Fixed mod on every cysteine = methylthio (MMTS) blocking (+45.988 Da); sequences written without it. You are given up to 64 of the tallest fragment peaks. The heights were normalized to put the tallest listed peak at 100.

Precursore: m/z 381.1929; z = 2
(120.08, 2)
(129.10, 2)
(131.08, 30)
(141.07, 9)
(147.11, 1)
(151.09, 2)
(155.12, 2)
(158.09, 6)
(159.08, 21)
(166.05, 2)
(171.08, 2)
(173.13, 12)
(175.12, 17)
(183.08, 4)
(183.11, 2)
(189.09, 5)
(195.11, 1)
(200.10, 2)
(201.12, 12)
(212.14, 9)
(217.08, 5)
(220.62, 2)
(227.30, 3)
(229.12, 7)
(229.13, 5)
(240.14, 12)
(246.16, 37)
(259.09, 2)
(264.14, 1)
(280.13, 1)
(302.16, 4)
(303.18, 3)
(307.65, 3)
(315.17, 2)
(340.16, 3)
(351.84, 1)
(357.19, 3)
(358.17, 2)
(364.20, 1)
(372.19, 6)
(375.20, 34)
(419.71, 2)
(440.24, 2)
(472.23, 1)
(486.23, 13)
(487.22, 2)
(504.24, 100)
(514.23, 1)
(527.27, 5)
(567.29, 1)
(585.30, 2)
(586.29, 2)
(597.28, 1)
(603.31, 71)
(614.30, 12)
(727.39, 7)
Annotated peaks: {"a2": 131.08, "b2-H2O": 141.07, "y1-NH3": 158.09, "b2": 159.08, "TV-CO internal": 173.13, "y1": 175.12, "TV-H2O internal": 183.11, "TV internal": 201.12, "VE internal": 229.12, "y2-NH3": 229.13, "b3-H2O": 240.14, "y2": 246.16, "EE internal": 259.09, "y5++": 302.16, "y3-H2O": 357.19, "y3-NH3": 358.17, "precursor-H2O++": 372.19, "y3": 375.20, "y4-H2O": 486.23, "y4": 504.24, "y5-H2O": 585.30, "y5-NH3": 586.29, "y5": 603.31}
Peptide call: GTVEEAR
Reliability: 0.99
Mods: none
Theoretical neutral mass: 760.3715 Da
Mass error: -0.4 ppm
Backbone bonds with an ion: 5 of 6
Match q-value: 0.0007
Residues whose order the peaks leave open: G1-T2

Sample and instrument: This sample is of Arabidopsis thaliana origin. Sample conditions: strain: Col-0; material: seedlings, 7-day-old; extract: streptavidin pull-down of biotinylated proteins, on-bead trypsin digest. Proteins were digested with trypsin. Tandem mass spectra were obtained on Orbitrap Exploris 480 by means of HCD fragmentation.